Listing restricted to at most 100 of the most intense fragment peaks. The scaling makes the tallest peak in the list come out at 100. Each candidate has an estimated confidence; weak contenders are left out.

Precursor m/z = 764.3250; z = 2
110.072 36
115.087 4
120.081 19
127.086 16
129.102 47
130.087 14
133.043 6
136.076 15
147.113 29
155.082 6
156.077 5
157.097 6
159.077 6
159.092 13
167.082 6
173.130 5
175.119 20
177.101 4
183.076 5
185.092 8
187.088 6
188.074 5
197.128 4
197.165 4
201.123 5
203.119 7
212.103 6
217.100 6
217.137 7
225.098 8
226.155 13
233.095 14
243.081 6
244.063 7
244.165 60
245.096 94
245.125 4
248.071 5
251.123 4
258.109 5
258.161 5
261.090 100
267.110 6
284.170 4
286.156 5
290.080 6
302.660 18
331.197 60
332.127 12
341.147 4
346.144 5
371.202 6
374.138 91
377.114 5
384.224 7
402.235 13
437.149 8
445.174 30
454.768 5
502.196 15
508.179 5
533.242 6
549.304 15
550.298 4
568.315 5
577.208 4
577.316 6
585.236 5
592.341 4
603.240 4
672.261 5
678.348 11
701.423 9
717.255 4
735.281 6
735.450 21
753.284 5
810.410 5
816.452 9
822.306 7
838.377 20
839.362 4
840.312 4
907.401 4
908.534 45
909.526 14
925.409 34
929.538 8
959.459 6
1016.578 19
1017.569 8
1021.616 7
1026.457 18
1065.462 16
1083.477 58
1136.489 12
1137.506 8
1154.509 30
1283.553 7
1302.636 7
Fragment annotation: y(1) 147.11, y(2) 244.17, y(3) 331.20, y(4) 402.24, y(5) 549.30, y(6) 678.35, y(7) 838.38, y(8) 925.41, y(9) 1026.46, y(10) 1083.48, y(11) 1154.51, y(12) 1283.55, b(2) 245.10, b(3) 374.14, b(4) 445.17, b(5) 502.20, b(6) 603.24, y(1)-H2O 129.10, y(1)-NH3 130.09, y(2)-H2O 226.16, y(4)-H2O 384.22, y(8)-H2O 907.40, y(10)-H2O 1065.46, y(10)-H2O²⁺ 533.24, b(6)-H2O 585.24, b(7)-H2O 672.26, a(2) 217.10, a(3) 346.14, int. SP-CO 157.10, int. GT 159.08, int. SP-H2O 167.08, int. SP 185.09, int. ME-CO 233.10, int. ME-H2O 243.08, int. SC[Carbamidomethyl] 248.07, int. EAG 258.11, int. ME 261.09, int. C[Carbamidomethyl]E 290.08, int. MEA 332.13, int. SC[Carbamidomethyl]E 377.11, int. C[Carbamidomethyl]EF 437.15, Imm-F 120.08, Imm-C(cam) 133.04
Call: [Acetyl]-AMEAGTSC[Carbamidomethyl]EFASPK
ID confidence: 99%
Could also be: none
Monoisotopic mass: 1526.6381 Da | Explained intensity: 66% | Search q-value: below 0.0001 | Precursor neutral mass: 1526.635 Da | Order not fixed by the main ion series: A1-M2

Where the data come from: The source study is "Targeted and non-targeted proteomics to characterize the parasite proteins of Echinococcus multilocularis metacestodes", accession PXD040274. Organism: Echinococcus multilocularis. Conditions of this sample: material: metacestode vesicle tissue; method: nanoLC C18, Q Exactive, data-dependent label-free. Digestion of the proteins employed trypsin. Fragmentation: HCD.